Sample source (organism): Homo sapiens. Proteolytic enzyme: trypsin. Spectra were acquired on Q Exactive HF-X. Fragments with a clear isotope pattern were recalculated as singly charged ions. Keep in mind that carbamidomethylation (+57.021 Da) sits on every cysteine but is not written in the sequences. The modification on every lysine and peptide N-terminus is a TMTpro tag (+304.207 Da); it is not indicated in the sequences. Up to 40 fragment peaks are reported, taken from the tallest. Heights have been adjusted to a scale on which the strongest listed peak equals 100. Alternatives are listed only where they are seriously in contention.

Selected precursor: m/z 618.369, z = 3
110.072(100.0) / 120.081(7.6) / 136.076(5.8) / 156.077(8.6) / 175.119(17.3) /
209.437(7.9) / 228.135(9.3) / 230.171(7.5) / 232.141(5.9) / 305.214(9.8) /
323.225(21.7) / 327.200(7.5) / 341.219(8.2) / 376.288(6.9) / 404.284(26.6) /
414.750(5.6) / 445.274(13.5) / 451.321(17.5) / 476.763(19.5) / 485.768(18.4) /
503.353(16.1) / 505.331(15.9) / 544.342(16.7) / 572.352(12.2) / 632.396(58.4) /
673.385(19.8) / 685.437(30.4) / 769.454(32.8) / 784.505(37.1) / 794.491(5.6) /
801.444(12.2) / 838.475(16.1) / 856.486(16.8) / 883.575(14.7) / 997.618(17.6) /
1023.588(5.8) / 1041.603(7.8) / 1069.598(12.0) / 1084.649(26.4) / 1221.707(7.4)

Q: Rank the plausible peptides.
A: VVQ(deam)HSNVVINLIGR (99%)

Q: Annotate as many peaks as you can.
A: 175.119 y1; 232.141 y2; 572.352 y5; 685.437 y6; 784.505 y7; 883.575 y8; 997.618 y9; 1084.649 y10; 1221.707 y11; 404.284 b1; 503.353 b2; 632.396 b3; 769.454 b4; 856.486 b5; 485.768 b6++; 1069.598 b7; 838.475 b5-H2O; 476.763 b6-H2O++; 376.288 a1; 1041.603 a7; 228.135 int(IN); 341.219 int(INL); 110.072 Imm-H; 305.214 whole tag

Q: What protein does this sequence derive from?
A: NADH dehydrogenase [ubiquinone] 1 alpha subcomplex subunit 9, mitochondrial (NDUFA9, Q16795), residues 119 to 132.

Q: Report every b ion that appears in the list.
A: b1, b2, b3, b4, b5, b6 and b7.